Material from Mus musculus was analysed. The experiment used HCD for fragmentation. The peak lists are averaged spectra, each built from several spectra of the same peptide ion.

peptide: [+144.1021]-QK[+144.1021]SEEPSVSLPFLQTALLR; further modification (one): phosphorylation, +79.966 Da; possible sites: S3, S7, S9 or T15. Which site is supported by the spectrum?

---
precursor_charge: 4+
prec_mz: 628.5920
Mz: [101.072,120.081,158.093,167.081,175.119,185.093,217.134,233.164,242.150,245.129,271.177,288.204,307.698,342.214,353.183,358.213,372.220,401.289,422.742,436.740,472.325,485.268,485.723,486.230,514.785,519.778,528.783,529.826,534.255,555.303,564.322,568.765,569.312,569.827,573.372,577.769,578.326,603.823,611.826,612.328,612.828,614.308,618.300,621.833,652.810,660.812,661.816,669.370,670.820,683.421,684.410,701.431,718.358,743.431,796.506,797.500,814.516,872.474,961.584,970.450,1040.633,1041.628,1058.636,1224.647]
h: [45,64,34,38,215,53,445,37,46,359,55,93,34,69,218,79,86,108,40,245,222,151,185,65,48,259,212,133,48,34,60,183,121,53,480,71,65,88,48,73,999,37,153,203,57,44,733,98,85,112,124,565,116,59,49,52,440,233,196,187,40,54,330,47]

On the basis of b6++ at 534.255 and b5+ at 970.450, the site that fits is S3, not S7. There is a fit between b6++ at 534.255, b7++ at 577.769 and b5+ at 970.450 and S3, and none between b6++ at 534.255, b7++ at 577.769 and b5+ at 970.450 and S9. S3 fits y5+ at 573.372, y6+ at 701.431 and y7+ at 814.516; the alternative, T15, fails to. Modification site S3, peptide [+144.1021]-QK[+144.1021]S[+79.9663]EEPSVSLPFLQTALLR.

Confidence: 99%
Assigned peaks: [(175.12, "y1+"), (288.20, "y2+"), (401.29, "y3+"), (472.33, "y4+"), (573.37, "y5+"), (701.43, "y6+"), (814.52, "y7+"), (961.58, "y8+"), (1058.64, "y9+"), (529.83, "y9++"), (970.45, "b5+"), (534.26, "b6++"), (577.77, "b7++"), (670.82, "b9++"), (158.09, "y1-NH3+"), (271.18, "y2-NH3+"), (683.42, "y6-H2O+"), (684.41, "y6-NH3+"), (342.21, "y6-H2O++"), (796.51, "y7-H2O+"), (1040.63, "y9-H2O+"), (307.70, "b3-H3PO4++"), (743.43, "b4-H3PO4+"), (372.22, "b4-H3PO4++"), (872.47, "b5-H3PO4+"), (436.74, "b5-H3PO4++"), (485.27, "b6-H3PO4++"), (528.78, "b7-H3PO4++"), (568.77, "b7-H2O++"), (618.30, "b8-H2O++"), (621.83, "b9-H3PO4++"), (661.82, "b9-H2O++"), (718.36, "b10-H2O++"), (167.08, "internal PS-H2O"), (185.09, "internal PS"), (217.13, "internal PF-CO"), (242.15, "internal LQ"), (245.13, "internal PF"), (358.21, "internal LPF"), (101.07, "imm Q"), (120.08, "imm F")]